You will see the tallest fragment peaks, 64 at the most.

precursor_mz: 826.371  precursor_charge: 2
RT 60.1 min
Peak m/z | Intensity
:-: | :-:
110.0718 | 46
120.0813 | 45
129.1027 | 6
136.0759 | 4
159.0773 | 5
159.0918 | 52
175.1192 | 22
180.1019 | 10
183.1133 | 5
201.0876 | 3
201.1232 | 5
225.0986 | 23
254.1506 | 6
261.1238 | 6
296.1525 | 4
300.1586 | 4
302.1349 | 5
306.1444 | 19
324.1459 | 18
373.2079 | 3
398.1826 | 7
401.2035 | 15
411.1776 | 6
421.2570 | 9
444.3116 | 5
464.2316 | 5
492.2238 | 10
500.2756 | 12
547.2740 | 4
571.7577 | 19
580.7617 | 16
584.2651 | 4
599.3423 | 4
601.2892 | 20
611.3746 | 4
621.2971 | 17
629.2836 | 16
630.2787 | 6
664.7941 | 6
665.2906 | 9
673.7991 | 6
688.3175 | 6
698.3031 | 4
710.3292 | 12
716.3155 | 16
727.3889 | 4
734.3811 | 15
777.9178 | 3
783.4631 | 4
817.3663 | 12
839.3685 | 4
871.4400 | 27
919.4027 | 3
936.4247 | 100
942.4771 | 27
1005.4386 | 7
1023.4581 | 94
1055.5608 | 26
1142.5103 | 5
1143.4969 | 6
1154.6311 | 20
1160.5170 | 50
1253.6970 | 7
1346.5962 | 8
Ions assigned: 110.0718 (imm(H)), 120.0813 (imm(F)), 159.0773 (b2), 159.0918 (imm(W)), 175.1192 (y1), 225.0986 (HS internal), 296.1525 (WH-CO internal), 306.1444 (b3), 324.1459 (WH internal), 398.1826 (b7-H2O++), 411.1776 (WHS internal), 421.2570 (y3), 464.2316 (a4), 492.2238 (b4), 571.7577 (y9-H2O++), 580.7617 (y9++), 601.2892 (a5), 629.2836 (b5), 664.7941 (y10-H2O++), 665.2906 (y10-NH3++), 673.7991 (y10++), 688.3175 (a6), 698.3031 (b6-H2O), 710.3292 (y5), 716.3155 (b6), 817.3663 (precursor-H2O++), 839.3685 (y6), 919.4027 (y7-NH3), 936.4247 (y7), 1005.4386 (y8-H2O), 1023.4581 (y8), 1142.5103 (y9-H2O), 1143.4969 (y9-NH3), 1160.5170 (y9), 1346.5962 (y10)
Proposed peptides:
1. TGFWHSPEC[Carbamidomethyl]EFVR	99%
Modified residues: carbamidomethylation on C9
Elemental formula: C75H102N20O21S
Calculated mass: 1650.7249 Da
Share of listed intensity explained: 73%
Bonds covered: 9 of 12
Protein match: Argininosuccinate synthase (ASS1, P00966)
Neutral mass: 1650.727 Da

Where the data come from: organism=Homo sapiens. Experimental condition: material: liver tissue; method: LC-MS/MS, Q Exactive HF. Precursors were fragmented using HCD.